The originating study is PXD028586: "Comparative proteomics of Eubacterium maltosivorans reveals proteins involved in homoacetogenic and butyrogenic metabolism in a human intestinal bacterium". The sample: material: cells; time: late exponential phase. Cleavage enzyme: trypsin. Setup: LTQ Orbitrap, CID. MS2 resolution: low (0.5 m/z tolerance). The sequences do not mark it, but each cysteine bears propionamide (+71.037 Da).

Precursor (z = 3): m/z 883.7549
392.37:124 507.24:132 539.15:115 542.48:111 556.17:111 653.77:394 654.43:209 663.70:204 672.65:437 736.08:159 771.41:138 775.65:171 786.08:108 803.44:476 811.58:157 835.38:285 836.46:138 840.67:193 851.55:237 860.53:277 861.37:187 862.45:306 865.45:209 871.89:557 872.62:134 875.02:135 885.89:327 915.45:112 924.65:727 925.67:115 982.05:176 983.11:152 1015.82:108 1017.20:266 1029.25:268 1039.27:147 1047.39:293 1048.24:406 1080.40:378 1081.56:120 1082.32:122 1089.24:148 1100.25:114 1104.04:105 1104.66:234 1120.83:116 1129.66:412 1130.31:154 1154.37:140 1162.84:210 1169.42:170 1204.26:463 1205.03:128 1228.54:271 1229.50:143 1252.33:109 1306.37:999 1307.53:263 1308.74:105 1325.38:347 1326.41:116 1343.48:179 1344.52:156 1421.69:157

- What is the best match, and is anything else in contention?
  1. EIAEIMDKVAKDPENMTNLDACK	99%

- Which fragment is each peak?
  507.24 [y4]; 835.38 [y7]; 1080.40 [y9]; 1306.37 [y11]; 653.77 [y11^2+]; 1421.69 [y12]; 775.65 [y13^2+]; 860.53 [y15^2+]; 924.65 [y16^2+]; 982.05 [y17^2+]; 1047.39 [y18^2+]; 1104.04 [y19^2+]; 1204.26 [y21^2+]; 803.44 [y21^3+]; 556.17 [b5]; 1029.25 [b9]; 1228.54 [b11]; 1343.48 [b12]; 672.65 [b12^2+]; 1015.82 [b18^2+]; 1129.66 [b20^2+]; 836.46 [y7 iso1]; 1081.56 [y9 iso1]; 1229.50 [b11 iso1]; 1307.53 [y11 iso1]; 1344.52 [b12 iso1]

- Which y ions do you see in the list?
  y4, y7, y9, y11, y12, y13, y15, y16, y17, y18, y19 and y21.

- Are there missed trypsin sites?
  2, located after K8 and K11.

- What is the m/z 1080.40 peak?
  At m/z 1080.40 the ion is y9, which denotes the last 9 residues (NMTNLDACK), charge 1+.

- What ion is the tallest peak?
  Peak at m/z 1306.37, assigned y11: the last 11 residues (PENMTNLDACK), charge 1+.